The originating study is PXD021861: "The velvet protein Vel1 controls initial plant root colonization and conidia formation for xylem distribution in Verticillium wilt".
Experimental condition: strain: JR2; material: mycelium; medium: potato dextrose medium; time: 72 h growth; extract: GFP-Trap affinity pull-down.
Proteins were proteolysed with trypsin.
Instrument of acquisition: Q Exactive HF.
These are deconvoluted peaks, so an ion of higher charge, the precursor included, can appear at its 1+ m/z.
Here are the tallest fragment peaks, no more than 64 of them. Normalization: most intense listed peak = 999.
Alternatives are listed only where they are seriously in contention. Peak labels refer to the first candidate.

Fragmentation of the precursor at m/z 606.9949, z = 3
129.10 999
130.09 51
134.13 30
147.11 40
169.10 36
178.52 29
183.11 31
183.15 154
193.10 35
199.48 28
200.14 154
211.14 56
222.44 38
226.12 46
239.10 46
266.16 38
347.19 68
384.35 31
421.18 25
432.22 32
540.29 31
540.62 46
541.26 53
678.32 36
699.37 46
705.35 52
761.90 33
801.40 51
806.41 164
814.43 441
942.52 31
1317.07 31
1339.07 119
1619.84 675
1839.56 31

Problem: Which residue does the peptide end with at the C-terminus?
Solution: Lysine [K].

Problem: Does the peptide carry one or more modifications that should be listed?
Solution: No, none.

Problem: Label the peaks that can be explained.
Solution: y1 +K at 147.11, y3 +AE at 347.19, y7 at 814.43, y8 +K at 942.52, y9 2+ +H at 540.29, y12 2+ +SQD at 705.35, y13 2+ +L at 761.90, y14 +P at 1619.84, y14 3+ at 540.62, b2 +AK at 200.14, y1-H2O at 129.10, y1-NH3 at 130.09, y6-H2O at 699.37, y14-H2O 2+ at 801.40, b2-NH3 at 183.11, internal-PL-CO at 183.15, internal-PL at 211.14, internal-PQ at 226.12, internal-HK at 266.16, internal-PLSQD at 541.26, internal-PLSQDH at 678.32

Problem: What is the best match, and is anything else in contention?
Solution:
  AKPLSQDHKPQLEAEK (confidence 99%)